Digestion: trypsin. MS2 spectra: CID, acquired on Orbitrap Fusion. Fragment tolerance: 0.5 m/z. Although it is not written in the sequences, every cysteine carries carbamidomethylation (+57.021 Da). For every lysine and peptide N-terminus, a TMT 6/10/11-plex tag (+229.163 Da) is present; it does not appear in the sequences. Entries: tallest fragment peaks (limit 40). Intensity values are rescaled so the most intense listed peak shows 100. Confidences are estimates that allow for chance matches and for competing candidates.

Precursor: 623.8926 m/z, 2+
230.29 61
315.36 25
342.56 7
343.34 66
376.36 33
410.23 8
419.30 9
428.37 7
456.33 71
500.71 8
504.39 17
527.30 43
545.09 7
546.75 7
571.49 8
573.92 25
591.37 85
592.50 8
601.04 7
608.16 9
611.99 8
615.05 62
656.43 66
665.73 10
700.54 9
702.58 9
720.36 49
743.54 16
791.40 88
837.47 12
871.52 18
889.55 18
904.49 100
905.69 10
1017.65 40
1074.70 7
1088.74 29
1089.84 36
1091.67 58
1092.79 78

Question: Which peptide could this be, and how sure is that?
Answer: LLAESQK
Confidence: 0.99

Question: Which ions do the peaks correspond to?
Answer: 376.36 [y1], 504.39 [y2], 591.37 [y3], 720.36 [y4], 791.40 [y5], 904.49 [y6], 343.34 [b1], 456.33 [b2], 527.30 [b3], 656.43 [b4], 743.54 [b5], 871.52 [b6], 315.36 [a1], 428.37 [a2], 615.05 [p-H2O++], 592.50 [y3 M+1]